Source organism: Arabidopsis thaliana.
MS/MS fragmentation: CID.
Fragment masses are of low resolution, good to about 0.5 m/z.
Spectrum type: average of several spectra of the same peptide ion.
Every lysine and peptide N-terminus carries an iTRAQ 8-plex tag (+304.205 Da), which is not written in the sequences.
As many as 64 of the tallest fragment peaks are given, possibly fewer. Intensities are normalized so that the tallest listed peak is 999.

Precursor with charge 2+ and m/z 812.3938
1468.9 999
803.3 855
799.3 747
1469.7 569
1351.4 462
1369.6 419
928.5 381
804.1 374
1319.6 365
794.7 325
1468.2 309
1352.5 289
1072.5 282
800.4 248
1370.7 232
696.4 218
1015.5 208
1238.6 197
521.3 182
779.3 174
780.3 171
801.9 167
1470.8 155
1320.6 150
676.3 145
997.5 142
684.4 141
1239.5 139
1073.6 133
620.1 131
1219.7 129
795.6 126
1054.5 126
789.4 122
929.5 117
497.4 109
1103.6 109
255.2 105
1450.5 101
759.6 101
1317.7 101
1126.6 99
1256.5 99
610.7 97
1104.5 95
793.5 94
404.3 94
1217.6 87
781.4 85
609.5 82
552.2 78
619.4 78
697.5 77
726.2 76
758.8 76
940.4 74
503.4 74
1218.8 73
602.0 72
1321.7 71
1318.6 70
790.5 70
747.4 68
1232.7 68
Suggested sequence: SEYDESGPSIVH
Confidence in the match: 0.99
Modified residues: only the fixed ones; Molecular formula: C63[13C]7H106N17[15N]O26; Theoretical neutral mass: 1622.7731 Da; Matched intensity: 58%; Cleavages seen: 10 of 11; From protein: Actin-7 (ACT7, P53492); Position in protein: 362-373; Residues the ladder does not order: P8-S9
Annotated peaks: y2 255.2 | y8-H2O++ 404.3 | b2-H2O 503.4 | b2 521.3 | y6 609.5 | b3 684.4 | y7 696.4 | y7 iso1 697.5 | b4 799.3 | b4 iso1 800.4 | parent-H2O++ 803.3 | b5 928.5 | b5 iso1 929.5 | y9 940.4 | b6-H2O 997.5 | b6 1015.5 | b7-H2O 1054.5 | b7 1072.5 | b7 iso1 1073.6 | y10 1103.6 | y10 iso1 1104.5 | y11 1232.7 | b9-H2O 1238.6 | b9-H2O iso1 1239.5 | b9 1256.5 | b10 1369.6 | b10 iso1 1370.7 | b11 1468.9 | b11 iso1 1469.7